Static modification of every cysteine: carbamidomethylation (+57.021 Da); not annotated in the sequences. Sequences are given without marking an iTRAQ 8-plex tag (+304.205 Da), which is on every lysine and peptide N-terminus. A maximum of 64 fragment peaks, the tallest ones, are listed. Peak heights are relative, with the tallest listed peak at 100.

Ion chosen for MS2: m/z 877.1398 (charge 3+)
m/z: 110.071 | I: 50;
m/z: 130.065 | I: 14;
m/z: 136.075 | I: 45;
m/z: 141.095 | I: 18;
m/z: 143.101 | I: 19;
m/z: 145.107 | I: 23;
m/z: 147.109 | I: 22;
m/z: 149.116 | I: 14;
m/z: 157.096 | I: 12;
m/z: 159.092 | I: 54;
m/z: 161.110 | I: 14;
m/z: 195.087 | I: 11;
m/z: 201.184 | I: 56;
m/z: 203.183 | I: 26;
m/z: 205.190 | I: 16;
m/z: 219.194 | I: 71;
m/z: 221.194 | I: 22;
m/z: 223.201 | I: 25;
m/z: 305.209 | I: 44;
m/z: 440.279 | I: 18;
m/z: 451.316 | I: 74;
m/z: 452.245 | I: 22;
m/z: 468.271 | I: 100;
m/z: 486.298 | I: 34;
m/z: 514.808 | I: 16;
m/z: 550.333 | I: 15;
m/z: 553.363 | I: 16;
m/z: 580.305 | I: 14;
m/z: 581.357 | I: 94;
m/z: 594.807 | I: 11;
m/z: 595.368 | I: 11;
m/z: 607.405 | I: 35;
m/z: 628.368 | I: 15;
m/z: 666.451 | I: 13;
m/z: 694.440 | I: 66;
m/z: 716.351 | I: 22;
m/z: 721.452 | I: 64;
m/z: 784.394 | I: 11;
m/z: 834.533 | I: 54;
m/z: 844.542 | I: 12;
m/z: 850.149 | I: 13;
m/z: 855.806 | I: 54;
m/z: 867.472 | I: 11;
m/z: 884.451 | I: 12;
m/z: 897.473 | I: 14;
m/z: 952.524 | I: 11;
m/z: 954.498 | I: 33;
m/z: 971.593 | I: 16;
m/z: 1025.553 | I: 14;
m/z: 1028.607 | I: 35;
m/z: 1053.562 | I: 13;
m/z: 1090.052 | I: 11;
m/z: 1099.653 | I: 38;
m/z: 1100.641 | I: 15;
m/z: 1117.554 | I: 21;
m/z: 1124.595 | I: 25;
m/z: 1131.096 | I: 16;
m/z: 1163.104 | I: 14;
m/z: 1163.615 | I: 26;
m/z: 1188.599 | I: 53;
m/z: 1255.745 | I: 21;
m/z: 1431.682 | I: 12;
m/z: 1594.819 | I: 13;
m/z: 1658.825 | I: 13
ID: M(+15.99)QFGLGYAWGVAGHLNGVK - confident
Share of listed intensity explained: 54% | Bonds covered: 16 of 18 | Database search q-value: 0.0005 | Protein match: oligopeptidase A (PTTT1_LOCUS2344, A0A8J9RZ95) | Taxon: Phaeodactylum tricornutum | Measured neutral mass: 2628.398 Da | Order not fixed by the main ion series: F3-G4, G17-V18
Annotated peaks: y1+ (451.316), y3+ (607.405), y4+ (721.452), y5+ (834.533), y6+ (971.593), y6++ (486.298), y7+ (1028.607), y7++ (514.808), y8+ (1099.653), y8++ (550.333), y10+ (1255.745), y10++ (628.368), y17++ (1025.553), b1+ (452.245), b2+ (580.305), b4+ (784.394), b5+ (897.473), b6+ (954.498), b7+ (1117.554), b8+ (1188.599), b10+ (1431.682), b13+ (1658.825), b18++ (1090.052), b7-CH4SO+ (1053.562), b8-CH4SO+ (1124.595), b13-CH4SO+ (1594.819), p-CH4SO+++ (855.806), internal GV (157.096), internal GH (195.087), immonium H (110.071), immonium Y (136.075), immonium W (159.092), tag ion (305.209)

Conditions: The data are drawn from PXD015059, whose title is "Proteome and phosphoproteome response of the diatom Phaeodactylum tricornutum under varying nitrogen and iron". Organism(s): Phaeodactylum tricornutum. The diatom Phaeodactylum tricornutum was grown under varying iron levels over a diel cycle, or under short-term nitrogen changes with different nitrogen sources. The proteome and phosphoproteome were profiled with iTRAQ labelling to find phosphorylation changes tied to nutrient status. Recorded for this sample: material: cells. Protease: trypsin. Instrument of acquisition: LTQ Orbitrap Velos.